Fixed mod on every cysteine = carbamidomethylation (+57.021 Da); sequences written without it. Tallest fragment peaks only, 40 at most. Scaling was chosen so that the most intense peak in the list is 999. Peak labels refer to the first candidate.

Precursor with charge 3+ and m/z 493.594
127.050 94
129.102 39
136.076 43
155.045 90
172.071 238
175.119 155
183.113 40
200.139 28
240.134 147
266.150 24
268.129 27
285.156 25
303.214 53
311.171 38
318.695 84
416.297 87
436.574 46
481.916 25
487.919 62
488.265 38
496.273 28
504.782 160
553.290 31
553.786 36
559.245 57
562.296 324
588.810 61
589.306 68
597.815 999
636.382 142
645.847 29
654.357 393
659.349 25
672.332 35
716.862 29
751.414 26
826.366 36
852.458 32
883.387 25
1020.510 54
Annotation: 136.076 [imm. Y] | 155.045 [b(2)-NH3] | 172.071 [b(2)] | 175.119 [y(1)] | 200.139 [y(3)-NH3++] | 268.129 [b(3)-NH3] | 285.156 [b(3)] | 303.214 [y(2)] | 318.695 [y(5)++] | 416.297 [y(3)] | 436.574 [y(11)+++] | 487.919 [prec-NH3+++] | 496.273 [y(8)-NH3++] | 504.782 [y(8)++] | 553.290 [y(9)-H2O++] | 553.786 [y(9)-NH3++] | 562.296 [y(9)++] | 588.810 [y(10)-H2O++] | 589.306 [y(10)-NH3++] | 597.815 [y(10)++] | 636.382 [y(5)] | 645.847 [y(11)-NH3++] | 654.357 [y(11)++] | 751.414 [y(6)] | 826.366 [b(8)-NH3] | 852.458 [y(7)] | 883.387 [b(9)-NH3]
Candidate: GNIADRTDGYLKR
Confidence in the match: 99%
Mods: none | Theoretical neutral mass: 1477.7637 Da | Share of listed intensity explained: 84% | Cleavages seen: 10 of 12 | From protein: P2X purinoceptor 2 (P2RX2, Q9UBL9) | Protein positions: 213-225 | Neutral mass: 1477.760 Da | Stretches of unproven order: G1-N2, G9-Y10

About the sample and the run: Taxon: Homo sapiens. The peptides come from proteins digested with trypsin. The spectra were recorded with HCD fragmentation.